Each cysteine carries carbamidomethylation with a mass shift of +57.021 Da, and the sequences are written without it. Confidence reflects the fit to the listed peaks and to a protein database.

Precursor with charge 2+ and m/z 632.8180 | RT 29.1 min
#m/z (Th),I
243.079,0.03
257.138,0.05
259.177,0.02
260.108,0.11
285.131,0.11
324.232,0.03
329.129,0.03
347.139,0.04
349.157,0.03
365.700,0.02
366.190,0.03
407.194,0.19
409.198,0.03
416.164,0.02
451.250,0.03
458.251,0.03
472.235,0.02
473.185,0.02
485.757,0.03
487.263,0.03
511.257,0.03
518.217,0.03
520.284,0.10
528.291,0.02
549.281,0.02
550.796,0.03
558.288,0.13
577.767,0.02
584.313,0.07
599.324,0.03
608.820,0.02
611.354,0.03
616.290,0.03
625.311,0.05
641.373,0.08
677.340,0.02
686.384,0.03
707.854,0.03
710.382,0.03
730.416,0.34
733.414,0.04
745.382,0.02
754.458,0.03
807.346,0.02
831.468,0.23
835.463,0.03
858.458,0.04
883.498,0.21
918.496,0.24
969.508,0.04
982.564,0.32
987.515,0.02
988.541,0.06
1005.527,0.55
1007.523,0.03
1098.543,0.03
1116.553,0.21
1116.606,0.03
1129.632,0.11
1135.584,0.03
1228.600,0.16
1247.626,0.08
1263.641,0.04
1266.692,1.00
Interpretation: MQSSTPLIMEK
Confidence: near certain, 99%
Could also be: none
Formula: C53H93N13O18S2
Calculated mass: 1263.6203 Da
Error: +0.9 ppm
Intensity explained: 41%
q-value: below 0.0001
Protein's organism: Flavobacterium johnsoniae
Measured neutral mass: 1263.621 Da
Order not fixed by the main ion series: M1-Q2, P6-L7, M9-K11
Peaks accounted for:
243.08	b2-NH3+
260.11	b2+
329.13	b3-H2O+
347.14	b3+
407.19	y3+
416.16	b4-H2O+
520.28	y4+
558.29	y10-H2O++
584.31	int. PLIME
730.42	y6+
831.47	y7+
918.50	y8+
987.52	y9-H2O+
1005.53	y9+
1116.55	y10-NH3+

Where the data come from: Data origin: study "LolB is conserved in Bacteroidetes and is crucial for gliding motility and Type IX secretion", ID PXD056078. The origin of the sample is Flavobacterium johnsoniae. The protease here was trypsin. Data were collected on timsTOF Pro.